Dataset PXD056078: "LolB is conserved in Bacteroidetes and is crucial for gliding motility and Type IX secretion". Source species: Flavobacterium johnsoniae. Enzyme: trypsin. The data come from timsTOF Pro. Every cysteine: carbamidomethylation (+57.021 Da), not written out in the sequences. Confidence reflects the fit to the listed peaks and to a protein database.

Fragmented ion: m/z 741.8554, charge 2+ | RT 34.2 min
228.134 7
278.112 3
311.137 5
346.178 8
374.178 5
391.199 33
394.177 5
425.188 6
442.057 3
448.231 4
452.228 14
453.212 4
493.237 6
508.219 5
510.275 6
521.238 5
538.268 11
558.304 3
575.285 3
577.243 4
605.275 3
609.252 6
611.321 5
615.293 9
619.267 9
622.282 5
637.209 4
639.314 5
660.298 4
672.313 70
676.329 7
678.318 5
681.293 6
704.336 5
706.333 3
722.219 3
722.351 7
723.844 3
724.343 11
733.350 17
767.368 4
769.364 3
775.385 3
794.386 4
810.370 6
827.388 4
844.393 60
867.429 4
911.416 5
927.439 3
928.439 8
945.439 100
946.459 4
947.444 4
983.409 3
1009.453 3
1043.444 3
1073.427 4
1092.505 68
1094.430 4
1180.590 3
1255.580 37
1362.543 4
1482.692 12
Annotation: 945.439 = y8+; 672.313 = y5+; 1092.505 = y9+; 844.393 = y7+; 1255.580 = y10+; 391.199 = b3+; 733.350 = precursor-NH3++; 452.228 = y3+; 538.268 = b4+; 615.293 = y4+; 722.351 = b6-H2O+; 228.134 = b2+; 510.275 = a4+; 521.238 = b4-NH3+; 639.314 = b5+; 374.178 = b3-NH3+; 622.282 = b5-NH3+; 611.321 = a5+; 794.386 = b7-NH3+; 927.439 = y8-H2O+; 278.112 = int NY
What it could be:
1) LNYFTTAGYNYR 99%
Molecular formula: C69H95N17O20
Precursor mass error: +1.6 ppm
Matched intensity: 70%
Bonds covered: 7 of 11
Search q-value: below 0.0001
Protein match: Outer membrane receptor for ferrienterochelin and colicins (SAMN05444388_102341, A0A1M5J1B1)